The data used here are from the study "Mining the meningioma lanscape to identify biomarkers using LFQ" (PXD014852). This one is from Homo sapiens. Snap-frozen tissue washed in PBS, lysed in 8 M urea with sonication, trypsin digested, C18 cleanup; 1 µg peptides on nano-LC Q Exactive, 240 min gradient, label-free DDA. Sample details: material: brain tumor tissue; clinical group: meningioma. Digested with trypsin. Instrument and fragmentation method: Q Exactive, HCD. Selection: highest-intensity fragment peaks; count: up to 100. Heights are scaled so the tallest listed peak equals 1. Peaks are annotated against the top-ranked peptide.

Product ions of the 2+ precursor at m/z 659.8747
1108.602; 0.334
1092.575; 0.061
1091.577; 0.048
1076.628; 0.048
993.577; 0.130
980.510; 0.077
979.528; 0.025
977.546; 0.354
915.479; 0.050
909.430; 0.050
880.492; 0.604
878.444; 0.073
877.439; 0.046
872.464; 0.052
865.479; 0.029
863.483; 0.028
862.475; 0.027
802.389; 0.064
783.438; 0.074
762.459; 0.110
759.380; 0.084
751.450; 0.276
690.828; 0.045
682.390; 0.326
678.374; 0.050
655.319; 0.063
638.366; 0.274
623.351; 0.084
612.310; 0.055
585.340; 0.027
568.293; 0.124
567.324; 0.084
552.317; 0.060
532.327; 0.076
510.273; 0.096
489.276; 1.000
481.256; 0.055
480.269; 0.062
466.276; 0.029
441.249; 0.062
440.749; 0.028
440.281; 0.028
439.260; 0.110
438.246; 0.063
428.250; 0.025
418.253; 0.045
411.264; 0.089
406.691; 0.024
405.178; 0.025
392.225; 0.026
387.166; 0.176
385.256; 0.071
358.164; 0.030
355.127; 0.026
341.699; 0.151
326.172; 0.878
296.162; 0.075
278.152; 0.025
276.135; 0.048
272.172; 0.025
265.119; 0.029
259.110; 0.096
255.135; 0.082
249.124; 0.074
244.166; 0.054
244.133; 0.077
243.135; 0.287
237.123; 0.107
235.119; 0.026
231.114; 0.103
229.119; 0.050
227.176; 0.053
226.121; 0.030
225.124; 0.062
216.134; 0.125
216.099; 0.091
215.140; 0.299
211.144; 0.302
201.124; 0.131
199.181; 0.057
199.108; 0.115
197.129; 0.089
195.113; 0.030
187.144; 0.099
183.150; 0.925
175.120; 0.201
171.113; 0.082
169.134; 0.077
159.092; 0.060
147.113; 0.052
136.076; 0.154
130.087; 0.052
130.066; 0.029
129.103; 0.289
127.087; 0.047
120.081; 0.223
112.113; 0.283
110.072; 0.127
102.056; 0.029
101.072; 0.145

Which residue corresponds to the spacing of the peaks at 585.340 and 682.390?
A difference of 97.050 is observed; it matches proline (P), residue mass 97.053.

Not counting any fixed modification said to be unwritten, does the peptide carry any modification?
No, none to report.

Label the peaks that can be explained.
175.120	y1 +R
272.172	y2 +P
385.256	y3 +I
585.340	y5 +AE
682.390	y6 +P
341.699	y6++
783.438	y7 +T
392.225	y7++
880.492	y8 +P
440.749	y8++
977.546	y9 +P
489.276	y9++
243.135	b2 +EL
439.260	b4 +VP
567.324	y5-H2O
862.475	y8-H2O
480.269	y9-H2O++
225.124	b2-H2O
102.056	a1
215.140	a2
411.264	a4
278.152	internal PPT-H2O
296.162	internal PPT
863.483	y8-H2O isotope

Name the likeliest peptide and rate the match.
1. ELVPPTPAEIPR - 99%

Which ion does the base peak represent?
The ion observed at m/z 489.276 is y9++. It represents the last 9 residues (PPTPAEIPR), charge 2+.

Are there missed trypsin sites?
No site was missed.

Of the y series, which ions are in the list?
y1, y2, y3, y5, y6, y7, y8 and y9.